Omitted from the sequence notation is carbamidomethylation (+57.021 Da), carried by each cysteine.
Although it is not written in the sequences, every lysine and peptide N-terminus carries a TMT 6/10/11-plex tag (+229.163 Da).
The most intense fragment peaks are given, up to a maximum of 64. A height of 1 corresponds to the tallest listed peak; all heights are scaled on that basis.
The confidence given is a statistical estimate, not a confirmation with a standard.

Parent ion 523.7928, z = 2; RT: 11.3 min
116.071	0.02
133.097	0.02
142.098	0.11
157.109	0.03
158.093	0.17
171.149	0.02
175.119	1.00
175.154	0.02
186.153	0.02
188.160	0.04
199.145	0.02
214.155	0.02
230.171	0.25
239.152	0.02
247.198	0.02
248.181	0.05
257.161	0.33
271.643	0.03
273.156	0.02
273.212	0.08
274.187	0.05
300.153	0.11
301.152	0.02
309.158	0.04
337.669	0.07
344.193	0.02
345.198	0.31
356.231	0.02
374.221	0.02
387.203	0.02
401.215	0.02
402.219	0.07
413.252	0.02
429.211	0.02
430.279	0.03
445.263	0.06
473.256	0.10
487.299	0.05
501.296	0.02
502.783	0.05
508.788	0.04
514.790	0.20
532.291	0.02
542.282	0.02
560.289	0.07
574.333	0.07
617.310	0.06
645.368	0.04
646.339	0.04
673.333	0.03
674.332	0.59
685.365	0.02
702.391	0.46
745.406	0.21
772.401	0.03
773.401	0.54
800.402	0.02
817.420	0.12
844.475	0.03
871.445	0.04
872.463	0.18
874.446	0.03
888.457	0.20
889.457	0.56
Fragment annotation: 157.11 y1-H2O | 158.09 y1-NH3 | 171.15 internal-VV-CO | 175.12 y1 | 199.15 internal-VV | 230.17 cleaved tag | 257.16 y2-NH3 | 274.19 y2 | 301.15 internal-SGGV | 345.20 b1 | 356.23 y3-NH3 | 374.22 a2 | 402.22 b2 | 413.25 y4-NH3 | 430.28 y4 | 445.26 a3 | 473.26 b3 | 487.30 y5 | 514.79 precursor-H2O++ | 532.29 a4 | 542.28 b4-H2O | 560.29 b4 | 574.33 y6 | 617.31 b5 | 645.37 y7 | 646.34 a6 | 674.33 b6 | 685.37 y8-NH3 | 702.39 y8 | 745.41 a7 | 773.40 b7 | 844.48 a8 | 872.46 b8
Assignment: DGASGGVVR (confidence 0.99)
Molecular formula: C40[13C]4H76N13[15N]O15 | Error: -0.8 ppm | Explained intensity: 73% | Bonds covered: 8 of 8

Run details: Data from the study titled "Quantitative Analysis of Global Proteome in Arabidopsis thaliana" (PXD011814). The sample was sourced from Arabidopsis thaliana. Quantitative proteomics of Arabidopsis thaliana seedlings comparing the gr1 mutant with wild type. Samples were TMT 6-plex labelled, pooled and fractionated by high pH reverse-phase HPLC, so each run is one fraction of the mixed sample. Recorded for this sample: material: seedling. enzyme=trypsin. Mass spectrometer Q Exactive, fragmentation HCD.